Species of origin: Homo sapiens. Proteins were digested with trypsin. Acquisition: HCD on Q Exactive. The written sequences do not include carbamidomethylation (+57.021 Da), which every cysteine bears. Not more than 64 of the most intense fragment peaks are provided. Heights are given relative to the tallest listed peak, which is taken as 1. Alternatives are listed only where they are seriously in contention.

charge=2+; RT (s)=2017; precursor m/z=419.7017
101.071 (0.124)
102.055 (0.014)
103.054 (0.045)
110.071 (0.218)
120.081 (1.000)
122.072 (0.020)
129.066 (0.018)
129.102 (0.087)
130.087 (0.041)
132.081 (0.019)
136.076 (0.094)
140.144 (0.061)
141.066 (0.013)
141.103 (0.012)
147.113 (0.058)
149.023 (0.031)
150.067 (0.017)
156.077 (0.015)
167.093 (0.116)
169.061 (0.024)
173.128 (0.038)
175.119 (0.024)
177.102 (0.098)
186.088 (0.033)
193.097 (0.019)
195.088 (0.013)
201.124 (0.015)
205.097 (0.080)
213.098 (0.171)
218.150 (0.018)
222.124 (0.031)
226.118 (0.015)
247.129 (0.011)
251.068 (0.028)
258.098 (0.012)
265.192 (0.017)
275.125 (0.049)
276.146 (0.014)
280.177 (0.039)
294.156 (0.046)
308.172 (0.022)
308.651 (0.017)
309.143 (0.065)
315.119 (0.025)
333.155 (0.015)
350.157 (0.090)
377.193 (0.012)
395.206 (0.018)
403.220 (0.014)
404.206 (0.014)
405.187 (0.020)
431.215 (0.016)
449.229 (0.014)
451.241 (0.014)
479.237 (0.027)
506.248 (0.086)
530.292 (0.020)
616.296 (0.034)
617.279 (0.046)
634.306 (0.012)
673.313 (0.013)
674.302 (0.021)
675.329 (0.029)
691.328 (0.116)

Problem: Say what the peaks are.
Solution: 213.098 is y2 +HG, 350.157 is y3 +H, 449.229 is y4 +V, 506.248 is y5 +G, 634.306 is y6 +Q, 691.328 is y7 +G, 205.097 is b2 +FG, 333.155 is b3 +Q, 195.088 is y2-H2O, 431.215 is y4-H2O, 617.279 is y6-NH3, 309.143 is y6-NH3++, 674.302 is y7-NH3, 177.102 is a2, 186.088 is int GQ, 247.129 is int HH-CO, 275.125 is int HH, 294.156 is int GVH, 101.071 is imm(Q), 110.071 is imm(H), 120.081 is imm(F)

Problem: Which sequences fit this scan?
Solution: FGQGVHHG
Certainty: confident, 99%
Not ruled out: n/a